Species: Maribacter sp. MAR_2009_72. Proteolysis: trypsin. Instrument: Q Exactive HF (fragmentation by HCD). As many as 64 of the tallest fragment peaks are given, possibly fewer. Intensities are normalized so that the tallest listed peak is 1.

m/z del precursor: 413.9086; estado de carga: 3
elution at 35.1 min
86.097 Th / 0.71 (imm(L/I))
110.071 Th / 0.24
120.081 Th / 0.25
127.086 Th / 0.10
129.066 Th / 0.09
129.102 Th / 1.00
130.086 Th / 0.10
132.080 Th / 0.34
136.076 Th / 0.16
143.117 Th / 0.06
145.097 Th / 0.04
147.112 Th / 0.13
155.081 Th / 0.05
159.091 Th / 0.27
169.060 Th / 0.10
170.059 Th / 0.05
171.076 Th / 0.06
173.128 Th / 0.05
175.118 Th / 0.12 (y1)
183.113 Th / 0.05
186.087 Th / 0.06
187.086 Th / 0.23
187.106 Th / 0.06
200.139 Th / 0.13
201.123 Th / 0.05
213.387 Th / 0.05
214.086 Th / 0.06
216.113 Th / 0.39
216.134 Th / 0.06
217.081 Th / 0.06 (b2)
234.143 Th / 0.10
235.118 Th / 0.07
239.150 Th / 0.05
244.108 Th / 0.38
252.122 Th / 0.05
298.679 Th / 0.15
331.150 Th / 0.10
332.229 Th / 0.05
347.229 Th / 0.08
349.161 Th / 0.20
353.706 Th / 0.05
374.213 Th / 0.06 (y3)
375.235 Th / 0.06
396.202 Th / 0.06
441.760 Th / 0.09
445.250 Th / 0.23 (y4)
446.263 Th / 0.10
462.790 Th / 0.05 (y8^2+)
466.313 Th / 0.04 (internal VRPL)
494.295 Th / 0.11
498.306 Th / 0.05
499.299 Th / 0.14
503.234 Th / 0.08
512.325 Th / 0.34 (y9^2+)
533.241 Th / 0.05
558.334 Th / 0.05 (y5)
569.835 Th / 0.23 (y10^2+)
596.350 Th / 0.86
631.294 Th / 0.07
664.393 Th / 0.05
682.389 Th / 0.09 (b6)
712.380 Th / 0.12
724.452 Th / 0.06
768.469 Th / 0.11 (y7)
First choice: TDVRPLLAQAR
Probability correct: 0.99
PTMs: none
Molecular formula: C53H94N18O16
Intensity explained: 22%
Cleavages seen: 8 of 10
Neutral mass: 1238.704 Da
Residues whose order the peaks leave open: P5-L6, Q9-A10